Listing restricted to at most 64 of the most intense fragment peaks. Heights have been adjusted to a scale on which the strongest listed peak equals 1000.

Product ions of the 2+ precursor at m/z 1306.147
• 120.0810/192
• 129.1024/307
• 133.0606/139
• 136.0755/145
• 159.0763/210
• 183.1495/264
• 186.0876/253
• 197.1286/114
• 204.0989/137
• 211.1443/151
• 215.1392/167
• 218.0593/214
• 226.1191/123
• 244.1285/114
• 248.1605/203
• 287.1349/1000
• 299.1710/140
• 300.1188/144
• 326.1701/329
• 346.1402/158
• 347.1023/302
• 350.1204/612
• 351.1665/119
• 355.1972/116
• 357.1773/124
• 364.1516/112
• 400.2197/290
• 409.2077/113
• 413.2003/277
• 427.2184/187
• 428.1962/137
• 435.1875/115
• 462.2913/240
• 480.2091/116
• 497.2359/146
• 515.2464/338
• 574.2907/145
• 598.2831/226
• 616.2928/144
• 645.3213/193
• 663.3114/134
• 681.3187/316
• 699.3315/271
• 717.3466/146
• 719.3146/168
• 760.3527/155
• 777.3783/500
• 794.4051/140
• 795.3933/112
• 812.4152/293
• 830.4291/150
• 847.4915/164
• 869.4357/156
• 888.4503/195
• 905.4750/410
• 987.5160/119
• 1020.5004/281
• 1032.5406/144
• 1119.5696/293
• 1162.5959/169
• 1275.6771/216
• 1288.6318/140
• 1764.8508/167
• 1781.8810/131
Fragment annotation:
imm. F: 120.0810
y1: 133.0606
imm. Y: 136.0755
b2: 159.0763
internal PI-CO: 183.1495
y2-H2O: 186.0876
internal TL-H2O: 197.1286
y2: 204.0989
internal PI: 211.1443
internal TL: 215.1392
internal DK: 244.1285
b3: 287.1349
internal GQL: 299.1710
internal PID: 326.1701
internal DTF-H2O: 346.1402
y3: 351.1665
internal QLD: 357.1773
internal DTF: 364.1516
b4: 400.2197
internal PIDT: 427.2184
y4-NH3: 435.1875
b5-H2O: 497.2359
b5: 515.2464
internal PIDTF: 574.2907
b6-H2O: 598.2831
b6: 616.2928
internal PIDTFA: 645.3213
b7-H2O: 699.3315
b7: 717.3466
y7-NH3: 760.3527
y7: 777.3783
b8-H2O: 812.4152
b8: 830.4291
b9-H2O: 869.4357
y8-NH3: 888.4503
y8: 905.4750
y9: 1020.5004
y10: 1119.5696
y16-NH3: 1764.8508
y16: 1781.8810
Candidate: TGQLDTTLGQQYSVVDKPIDTFAN
Reliability: 0.99
Chemical formula: C114H179N29O41 | Explained intensity: 65% | Bonds covered: 14 of 23 | Protein: Protein 4.1 homolog isoform X1 (LOC118277426, A0A9R0DGM8) | Protein positions: 996-1019 | Organism: Spodoptera frugiperda | Precursor neutral mass: 2610.279 Da | Specificity: one end was not made by the enzyme

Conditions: Species listed for the study: Spodoptera frugiperda and Trichoplusia ni. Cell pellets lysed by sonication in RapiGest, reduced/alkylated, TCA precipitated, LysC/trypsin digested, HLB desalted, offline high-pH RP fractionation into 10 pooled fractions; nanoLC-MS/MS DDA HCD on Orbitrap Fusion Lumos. Experimental condition: strain: Sf21; material: cells; extract: tryptic peptides, high pH reversed-phase prefractionated; method: MaxQuant Andromeda peak list, HCD FTMS. Digestion of the proteins employed trypsin. The peak lists were processed by MaxQuant, which moves fragments of known charge to their 1+ m/z.